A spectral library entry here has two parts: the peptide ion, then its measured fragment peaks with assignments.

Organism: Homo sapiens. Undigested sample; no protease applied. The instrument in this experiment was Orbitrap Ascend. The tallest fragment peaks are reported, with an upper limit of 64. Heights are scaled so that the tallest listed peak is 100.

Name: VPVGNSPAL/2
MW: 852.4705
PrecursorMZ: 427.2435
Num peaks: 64
111.044 4
131.086 4
132.102 34 y1
136.062 58
136.076 4
147.081 5
169.134 15 a2
184.074 12
185.118 10
193.087 4
195.149 4
197.128 9 b2
212.176 5
235.097 5
257.067 5
263.653 5
266.150 4
269.154 6
269.187 4
299.078 5
300.192 7 y3
303.176 4
303.666 6
312.180 7
327.122 4
327.160 8
329.088 7
345.132 5
345.171 5
355.156 5
363.147 4
367.271 30
368.193 13 int. PVGN
373.131 6
373.165 14
391.119 6
391.176 5
401.989 6
408.964 9
409.131 10
409.188 12
409.241 5
409.293 100
432.963 4
437.216 10
438.200 5
455.225 12 int. PVGNS
467.262 14 b5
481.955 6
488.990 4
507.000 14
526.299 5 a6
536.283 45 b6-H2O
536.332 4
554.294 100 b6
559.299 4
580.309 6
606.288 5
623.315 8
677.364 5
694.390 20 a8
704.373 4 b8-H2O
705.356 20 b8-NH3
722.383 65 b8
Estimated probability: 90%

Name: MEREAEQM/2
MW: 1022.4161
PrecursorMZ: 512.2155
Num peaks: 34
112.051 5
133.032 11
136.062 4
150.059 14 y1
152.057 4
152.090 4
166.054 4
167.082 6
173.092 6
175.086 5
184.074 8
213.087 5
222.728 4
225.913 4
233.096 6 a2
260.107 14 y2-H2O
261.090 20 b2
314.171 8
359.664 7
373.661 8 b6(2+)
382.175 10 y6(2+)
385.149 7
437.691 7 b7(2+)
441.043 6
503.740 6
518.238 6 a4
546.233 8 b4
589.277 9 a5
617.271 36 b5
718.320 21 a6
746.315 100 b6
763.345 17 y6
857.346 14 b7-NH3
874.372 73 b7
Estimated probability: 99%